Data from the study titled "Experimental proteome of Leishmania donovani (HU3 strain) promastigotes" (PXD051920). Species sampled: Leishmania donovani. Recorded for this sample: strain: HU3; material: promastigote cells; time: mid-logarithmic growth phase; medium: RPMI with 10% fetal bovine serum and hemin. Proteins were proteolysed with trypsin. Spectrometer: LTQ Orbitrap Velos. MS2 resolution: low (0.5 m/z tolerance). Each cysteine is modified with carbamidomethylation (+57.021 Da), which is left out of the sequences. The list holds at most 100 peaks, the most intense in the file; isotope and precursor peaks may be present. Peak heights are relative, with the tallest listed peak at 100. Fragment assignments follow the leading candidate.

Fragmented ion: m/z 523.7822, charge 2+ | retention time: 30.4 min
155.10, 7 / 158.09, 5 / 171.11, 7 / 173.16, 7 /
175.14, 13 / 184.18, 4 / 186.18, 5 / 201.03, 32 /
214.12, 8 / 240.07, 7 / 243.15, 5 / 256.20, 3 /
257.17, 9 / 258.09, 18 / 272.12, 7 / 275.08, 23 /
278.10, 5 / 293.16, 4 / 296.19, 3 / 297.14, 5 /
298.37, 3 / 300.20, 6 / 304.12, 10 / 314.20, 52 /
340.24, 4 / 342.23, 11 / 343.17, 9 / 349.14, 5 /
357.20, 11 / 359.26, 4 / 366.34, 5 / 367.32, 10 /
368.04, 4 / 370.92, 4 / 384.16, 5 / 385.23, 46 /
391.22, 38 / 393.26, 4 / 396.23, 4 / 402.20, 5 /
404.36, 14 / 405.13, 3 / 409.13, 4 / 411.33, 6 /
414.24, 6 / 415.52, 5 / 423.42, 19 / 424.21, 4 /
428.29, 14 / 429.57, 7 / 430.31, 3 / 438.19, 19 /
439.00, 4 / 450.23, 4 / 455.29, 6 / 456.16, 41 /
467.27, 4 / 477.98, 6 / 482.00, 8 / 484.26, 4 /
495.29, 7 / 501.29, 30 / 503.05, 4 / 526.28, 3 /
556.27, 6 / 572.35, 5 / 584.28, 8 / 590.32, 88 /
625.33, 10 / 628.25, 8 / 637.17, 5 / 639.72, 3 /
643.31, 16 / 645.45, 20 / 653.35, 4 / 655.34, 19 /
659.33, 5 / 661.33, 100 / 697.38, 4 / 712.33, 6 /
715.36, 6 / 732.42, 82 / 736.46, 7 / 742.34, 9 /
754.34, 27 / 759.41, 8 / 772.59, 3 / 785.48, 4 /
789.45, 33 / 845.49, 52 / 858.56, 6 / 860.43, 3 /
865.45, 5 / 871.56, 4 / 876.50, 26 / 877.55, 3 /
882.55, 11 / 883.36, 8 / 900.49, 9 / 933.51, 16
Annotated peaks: 732.42 y6+; 789.45 y7+; 754.34 b8-H2O+; 876.50 y8+; 275.08 y2+; 645.45 y5+; 258.09 b3+; 933.51 y9+; 643.31 b7+; 404.36 y3+; 882.55 b9-H2O+; 625.33 b7-H2O+; 257.17 y2-H2O+; 900.49 b9+; 171.11 b2+; 240.07 b3-H2O+; 858.56 y8-H2O+; 715.36 y6-NH3+; 384.16 b5-H2O+; 297.14 b4-H2O+; 402.20 b5+; 877.55 y8+ 13C
Potential peptides:
- LGSGSQLEQK | 0.99
Formula: C43H75N13O17; Monoisotopic mass: 1045.5404 Da; Precursor mass error: +9.0 ppm; Matched intensity: 28%; Cleavages seen: 8 of 9; Observed mass: 1045.550 Da; Order not shown by the fragments: Q6-L7